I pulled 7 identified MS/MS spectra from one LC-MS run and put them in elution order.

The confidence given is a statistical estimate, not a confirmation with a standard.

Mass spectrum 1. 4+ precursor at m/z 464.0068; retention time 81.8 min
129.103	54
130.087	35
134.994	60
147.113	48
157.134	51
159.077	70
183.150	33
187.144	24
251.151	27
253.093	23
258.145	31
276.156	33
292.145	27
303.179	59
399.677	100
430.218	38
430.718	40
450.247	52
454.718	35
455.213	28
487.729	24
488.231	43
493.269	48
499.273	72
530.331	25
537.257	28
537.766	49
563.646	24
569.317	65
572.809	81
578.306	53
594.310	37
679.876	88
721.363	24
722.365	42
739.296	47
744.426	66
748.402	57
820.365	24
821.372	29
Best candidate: FPLHTINTVRVNGQEK
Match confidence: 90%
Elemental formula: C82H133N25O24
What each peak is:
129.103	54	y1-H2O
130.087	35	y1-NH3
134.994	60	unassigned
147.113	48	y1
157.134	51	unassigned
159.077	70	unassigned
183.150	33	unassigned
187.144	24	unassigned
251.151	27	unassigned
253.093	23	unassigned
258.145	31	y2-H2O
276.156	33	y2
292.145	27	unassigned
303.179	59	unassigned
399.677	100	unassigned
430.218	38	unassigned
430.718	40	unassigned
450.247	52	unassigned
454.718	35	unassigned
455.213	28	unassigned
487.729	24	unassigned
488.231	43	unassigned
493.269	48	unassigned
499.273	72	y13+++
530.331	25	unassigned
537.257	28	unassigned
537.766	49	unassigned
563.646	24	unassigned
569.317	65	y15+++
572.809	81	y10++
578.306	53	b5-H2O
594.310	37	unassigned
679.876	88	y12++
721.363	24	unassigned
722.365	42	unassigned
739.296	47	unassigned
744.426	66	unassigned
748.402	57	y13++
820.365	24	unassigned
821.372	29	unassigned

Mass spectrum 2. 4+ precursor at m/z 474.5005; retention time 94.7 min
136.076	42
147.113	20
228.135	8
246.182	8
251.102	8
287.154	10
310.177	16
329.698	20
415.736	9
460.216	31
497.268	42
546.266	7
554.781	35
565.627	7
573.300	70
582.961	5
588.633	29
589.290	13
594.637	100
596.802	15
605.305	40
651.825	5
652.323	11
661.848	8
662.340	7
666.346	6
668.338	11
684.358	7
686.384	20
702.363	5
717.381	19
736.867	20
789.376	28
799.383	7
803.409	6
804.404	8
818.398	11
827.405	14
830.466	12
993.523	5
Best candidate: LSRTDLTDYLNRHYK
Match confidence: 99%
Elemental formula: C83H131N25O26
What each peak is:
136.076	42	imm Y
147.113	20	y1
228.135	8	LN internal
246.182	8	unassigned
251.102	8	unassigned
287.154	10	b5++
310.177	16	y2
329.698	20	unassigned
415.736	9	y6++
460.216	31	SRTD internal
497.268	42	y7++
546.266	7	y8-NH3++
554.781	35	y8++
565.627	7	y13+++
573.300	70	b5
582.961	5	unassigned
588.633	29	unassigned
589.290	13	unassigned
594.637	100	y14+++
596.802	15	unassigned
605.305	40	y9++
651.825	5	unassigned
652.323	11	unassigned
661.848	8	y10++
662.340	7	unassigned
666.346	6	unassigned
668.338	11	unassigned
684.358	7	unassigned
686.384	20	b6
702.363	5	unassigned
717.381	19	y5
736.867	20	unassigned
789.376	28	unassigned
799.383	7	unassigned
803.409	6	unassigned
804.404	8	unassigned
818.398	11	unassigned
827.405	14	unassigned
830.466	12	y6
993.523	5	y7

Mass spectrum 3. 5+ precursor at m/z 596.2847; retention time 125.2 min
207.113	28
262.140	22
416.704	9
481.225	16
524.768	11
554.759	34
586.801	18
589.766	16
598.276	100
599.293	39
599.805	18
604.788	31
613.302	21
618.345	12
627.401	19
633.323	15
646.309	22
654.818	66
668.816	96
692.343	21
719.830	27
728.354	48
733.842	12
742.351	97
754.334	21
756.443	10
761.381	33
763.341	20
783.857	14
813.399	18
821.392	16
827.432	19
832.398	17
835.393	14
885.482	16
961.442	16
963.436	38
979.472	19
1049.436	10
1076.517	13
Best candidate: VSQREQVHEDQFWLSFEGRPMEDK
Match confidence: 90%
Elemental formula: C130H193N37O42S
What each peak is:
207.113	28	unassigned
262.140	22	y2
416.704	9	y7++
481.225	16	y8++
524.768	11	unassigned
554.759	34	y9++
586.801	18	unassigned
589.766	16	y10-NH3++
598.276	100	y10++
599.293	39	unassigned
599.805	18	unassigned
604.788	31	b10++
613.302	21	unassigned
618.345	12	unassigned
627.401	19	unassigned
633.323	15	unassigned
646.309	22	y11-NH3++
654.818	66	y11++
668.816	96	b11++
692.343	21	unassigned
719.830	27	unassigned
728.354	48	unassigned
733.842	12	b12-NH3++
742.351	97	b12++
754.334	21	unassigned
756.443	10	unassigned
761.381	33	unassigned
763.341	20	unassigned
783.857	14	unassigned
813.399	18	unassigned
821.392	16	y13++
827.432	19	b7
832.398	17	y7
835.393	14	b13++
885.482	16	unassigned
961.442	16	y8
963.436	38	unassigned
979.472	19	unassigned
1049.436	10	unassigned
1076.517	13	b9-NH3

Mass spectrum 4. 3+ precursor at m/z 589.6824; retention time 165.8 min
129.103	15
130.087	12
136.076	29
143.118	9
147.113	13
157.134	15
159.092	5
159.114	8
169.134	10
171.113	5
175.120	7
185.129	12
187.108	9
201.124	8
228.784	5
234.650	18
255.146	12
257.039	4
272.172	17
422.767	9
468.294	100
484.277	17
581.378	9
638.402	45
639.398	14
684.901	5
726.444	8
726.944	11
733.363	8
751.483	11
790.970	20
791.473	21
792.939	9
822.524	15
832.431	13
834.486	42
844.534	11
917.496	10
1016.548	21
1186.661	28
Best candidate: VSENFRVIALGLPVPR
Match confidence: 99%
Elemental formula: C81H135N23O21
What each peak is:
129.103	15	unassigned
130.087	12	unassigned
136.076	29	unassigned
143.118	9	LG-CO internal
147.113	13	unassigned
157.134	15	IA-CO internal
159.092	5	unassigned
159.114	8	a2
169.134	10	unassigned
171.113	5	LG internal
175.120	7	y1
185.129	12	IA internal
187.108	9	b2
201.124	8	unassigned
228.784	5	unassigned
234.650	18	y4++
255.146	12	y2-NH3
257.039	4	unassigned
272.172	17	y2
422.767	9	unassigned
468.294	100	y4
484.277	17	unassigned
581.378	9	y5
638.402	45	y6
639.398	14	unassigned
684.901	5	unassigned
726.444	8	y13++
726.944	11	y13++ iso1
733.363	8	b6
751.483	11	y7
790.970	20	y14++
791.473	21	y14++ iso1
792.939	9	unassigned
822.524	15	y8
832.431	13	b7
834.486	42	y15++
844.534	11	unassigned
917.496	10	unassigned
1016.548	21	b9
1186.661	28	b11

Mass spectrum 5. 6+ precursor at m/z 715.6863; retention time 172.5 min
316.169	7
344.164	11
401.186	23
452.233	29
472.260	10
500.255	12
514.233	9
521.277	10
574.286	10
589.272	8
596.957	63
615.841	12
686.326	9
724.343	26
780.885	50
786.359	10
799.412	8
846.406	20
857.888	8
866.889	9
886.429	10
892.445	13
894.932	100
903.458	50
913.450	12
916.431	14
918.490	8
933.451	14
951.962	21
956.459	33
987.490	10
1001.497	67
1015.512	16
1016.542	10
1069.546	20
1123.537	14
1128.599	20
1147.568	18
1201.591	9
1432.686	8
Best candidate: AFITHGGTNGIYEAIYHGVPM[Oxidation]VGVPMLGDQPHNIAHMEAK
Match confidence: 90%
Elemental formula: C191H290N52O55S3
What each peak is:
316.169	7	unassigned
344.164	11	VPM[Oxidation] internal
401.186	23	GVPM[Oxidation] internal
452.233	29	unassigned
472.260	10	unassigned
500.255	12	PM[Oxidation]VGV internal
514.233	9	PMLGD internal
521.277	10	unassigned
574.286	10	y10++
589.272	8	unassigned
596.957	63	y16+++
615.841	12	unassigned
686.326	9	y6
724.343	26	y13++
780.885	50	y14++
786.359	10	unassigned
799.412	8	y7
846.406	20	y15++
857.888	8	unassigned
866.889	9	unassigned
886.429	10	unassigned
892.445	13	unassigned
894.932	100	y16++
903.458	50	unassigned
913.450	12	y8
916.431	14	unassigned
918.490	8	unassigned
933.451	14	unassigned
951.962	21	b18++
956.459	33	b10
987.490	10	unassigned
1001.497	67	b19++
1015.512	16	unassigned
1016.542	10	unassigned
1069.546	20	b11
1123.537	14	b21++
1128.599	20	unassigned
1147.568	18	y10
1201.591	9	b23++
1432.686	8	b14

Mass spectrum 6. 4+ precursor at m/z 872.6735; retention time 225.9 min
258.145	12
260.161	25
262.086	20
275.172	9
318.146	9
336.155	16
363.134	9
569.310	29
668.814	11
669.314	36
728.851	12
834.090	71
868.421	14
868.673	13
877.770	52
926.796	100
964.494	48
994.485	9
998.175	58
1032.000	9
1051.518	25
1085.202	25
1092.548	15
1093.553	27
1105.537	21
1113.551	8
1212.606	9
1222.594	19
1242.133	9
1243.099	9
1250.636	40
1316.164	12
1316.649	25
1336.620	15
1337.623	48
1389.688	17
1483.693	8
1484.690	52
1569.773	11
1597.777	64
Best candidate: SFTC[Carbamidomethyl]TLFMPFEEFERLPTRSDVLDFFQK
Match confidence: 90%
Elemental formula: C161H235N37O46S2
What each peak is:
258.145	12	y2-NH3
260.161	25	unassigned
262.086	20	TC[Carbamidomethyl] internal
275.172	9	y2
318.146	9	b3-H2O
336.155	16	b3
363.134	9	TC[Carbamidomethyl]T internal
569.310	29	y4
668.814	11	unassigned
669.314	36	unassigned
728.851	12	unassigned
834.090	71	y20+++
868.421	14	prec-NH3++++
868.673	13	prec-NH3++++ iso1
877.770	52	y21+++
926.796	100	y22+++
964.494	48	y23+++
994.485	9	y8-NH3
998.175	58	y24+++
1032.000	9	unassigned
1051.518	25	y25+++
1085.202	25	y26+++
1092.548	15	unassigned
1093.553	27	unassigned
1105.537	21	unassigned
1113.551	8	unassigned
1212.606	9	unassigned
1222.594	19	unassigned
1242.133	9	y20-NH3++
1243.099	9	unassigned
1250.636	40	y20++
1316.164	12	y21++
1316.649	25	unassigned
1336.620	15	unassigned
1337.623	48	b22-NH3++
1389.688	17	y22++
1483.693	8	unassigned
1484.690	52	unassigned
1569.773	11	unassigned
1597.777	64	unassigned

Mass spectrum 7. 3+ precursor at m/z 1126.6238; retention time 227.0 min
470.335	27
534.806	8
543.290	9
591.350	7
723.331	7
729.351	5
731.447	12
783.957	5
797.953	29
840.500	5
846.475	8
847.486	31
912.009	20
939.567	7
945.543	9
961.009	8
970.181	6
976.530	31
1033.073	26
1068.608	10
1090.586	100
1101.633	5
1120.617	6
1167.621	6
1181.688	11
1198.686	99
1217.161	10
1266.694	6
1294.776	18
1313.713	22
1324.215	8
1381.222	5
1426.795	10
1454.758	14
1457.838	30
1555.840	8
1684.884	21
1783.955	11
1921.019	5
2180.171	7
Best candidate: LSRADIALVELLYHVEELDPGVVDNFPLLK
Match confidence: 99%
Elemental formula: C156H249N37O46
What each peak is:
470.335	27	y4
534.806	8	b10++
543.290	9	b5
591.350	7	b11++
723.331	7	unassigned
729.351	5	unassigned
731.447	12	y6
783.957	5	unassigned
797.953	29	b14++
840.500	5	b8
846.475	8	y7
847.486	31	b15++
912.009	20	b16++
939.567	7	b9
945.543	9	y8
961.009	8	y17++
970.181	6	unassigned
976.530	31	b17++
1033.073	26	b18++
1068.608	10	b10
1090.586	100	b19++
1101.633	5	y10
1120.617	6	prec-H2O+++
1167.621	6	b21++
1181.688	11	b11
1198.686	99	y11
1217.161	10	b22++
1266.694	6	b23++
1294.776	18	b12
1313.713	22	y12
1324.215	8	b24++
1381.222	5	b25++
1426.795	10	y13
1454.758	14	b26++
1457.838	30	b13
1555.840	8	y14
1684.884	21	y15
1783.955	11	y16
1921.019	5	y17
2180.171	7	b19

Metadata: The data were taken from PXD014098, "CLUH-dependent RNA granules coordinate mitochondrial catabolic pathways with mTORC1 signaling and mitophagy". The specimen is from Mus musculus. Recorded for this sample: material: primary hepatocytes; genotype: liver-specific Cluh knockout. The proteins underwent trypsin digestion. Recorded with HCD fragmentation (instrument: Q Exactive).